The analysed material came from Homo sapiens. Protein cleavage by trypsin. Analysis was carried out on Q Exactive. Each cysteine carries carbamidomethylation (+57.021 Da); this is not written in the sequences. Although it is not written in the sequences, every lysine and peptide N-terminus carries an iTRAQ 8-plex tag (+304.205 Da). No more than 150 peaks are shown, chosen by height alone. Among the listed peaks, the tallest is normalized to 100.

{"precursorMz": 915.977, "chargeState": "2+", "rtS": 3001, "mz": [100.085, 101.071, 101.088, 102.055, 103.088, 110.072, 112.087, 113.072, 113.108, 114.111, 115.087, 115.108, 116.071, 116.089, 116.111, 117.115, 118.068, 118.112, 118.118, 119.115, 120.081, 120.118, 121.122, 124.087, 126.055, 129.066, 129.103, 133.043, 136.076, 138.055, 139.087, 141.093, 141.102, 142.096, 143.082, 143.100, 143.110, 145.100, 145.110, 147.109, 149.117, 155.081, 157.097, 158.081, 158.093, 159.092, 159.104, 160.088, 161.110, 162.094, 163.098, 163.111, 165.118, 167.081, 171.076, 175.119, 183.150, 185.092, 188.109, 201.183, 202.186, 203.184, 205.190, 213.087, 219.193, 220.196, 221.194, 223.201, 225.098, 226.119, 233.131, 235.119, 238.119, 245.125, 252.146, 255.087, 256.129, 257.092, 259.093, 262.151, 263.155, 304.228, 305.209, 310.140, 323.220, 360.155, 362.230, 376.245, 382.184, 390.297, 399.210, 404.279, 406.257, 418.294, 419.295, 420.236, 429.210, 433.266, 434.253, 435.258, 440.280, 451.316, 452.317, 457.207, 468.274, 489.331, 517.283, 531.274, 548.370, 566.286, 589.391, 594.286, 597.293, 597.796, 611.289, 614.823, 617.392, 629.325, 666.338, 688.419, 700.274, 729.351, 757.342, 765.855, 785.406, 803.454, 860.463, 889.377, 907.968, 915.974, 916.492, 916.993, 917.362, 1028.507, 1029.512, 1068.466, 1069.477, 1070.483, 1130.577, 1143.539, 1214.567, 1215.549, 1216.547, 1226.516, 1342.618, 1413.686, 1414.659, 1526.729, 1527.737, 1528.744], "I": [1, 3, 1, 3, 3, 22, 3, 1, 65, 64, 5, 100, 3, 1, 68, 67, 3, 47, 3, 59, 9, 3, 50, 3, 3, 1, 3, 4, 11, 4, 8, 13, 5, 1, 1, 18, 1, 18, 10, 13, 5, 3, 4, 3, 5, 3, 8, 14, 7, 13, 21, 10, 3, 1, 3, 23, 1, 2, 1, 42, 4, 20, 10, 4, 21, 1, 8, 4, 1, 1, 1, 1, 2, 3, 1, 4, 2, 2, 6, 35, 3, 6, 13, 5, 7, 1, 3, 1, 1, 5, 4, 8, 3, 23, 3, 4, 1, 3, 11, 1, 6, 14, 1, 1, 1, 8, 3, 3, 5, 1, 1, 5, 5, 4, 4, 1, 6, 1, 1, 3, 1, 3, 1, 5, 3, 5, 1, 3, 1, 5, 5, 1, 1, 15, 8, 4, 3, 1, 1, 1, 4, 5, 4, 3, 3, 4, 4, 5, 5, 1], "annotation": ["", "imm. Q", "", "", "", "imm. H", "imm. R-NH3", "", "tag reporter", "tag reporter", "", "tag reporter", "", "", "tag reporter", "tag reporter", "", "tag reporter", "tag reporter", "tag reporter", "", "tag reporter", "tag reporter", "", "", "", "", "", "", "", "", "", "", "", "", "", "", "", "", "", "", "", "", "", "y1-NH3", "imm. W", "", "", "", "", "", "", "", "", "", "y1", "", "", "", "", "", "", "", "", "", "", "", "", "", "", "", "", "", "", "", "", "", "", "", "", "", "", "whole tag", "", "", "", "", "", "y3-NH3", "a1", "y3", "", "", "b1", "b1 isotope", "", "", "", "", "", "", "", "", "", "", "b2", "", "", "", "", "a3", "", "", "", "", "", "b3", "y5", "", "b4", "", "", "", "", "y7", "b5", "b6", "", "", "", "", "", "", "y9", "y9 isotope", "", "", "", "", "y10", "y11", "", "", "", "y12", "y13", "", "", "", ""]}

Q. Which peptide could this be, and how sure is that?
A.
1. LAQAN[+0.9840]GWGVMVSHR | 98%

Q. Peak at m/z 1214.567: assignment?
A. The ion y11 accounts for m/z 1214.567: the last 11 residues (ANGWGVMVSHR), charge 1+.

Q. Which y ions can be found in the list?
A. y1, y3, y5, y7, y9, y10, y11, y12 and y13.

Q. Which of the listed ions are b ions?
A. b1, b2, b3, b4, b5 and b6.

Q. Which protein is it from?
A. Alpha-enolase (ENO1, P06733), residues 359 to 372.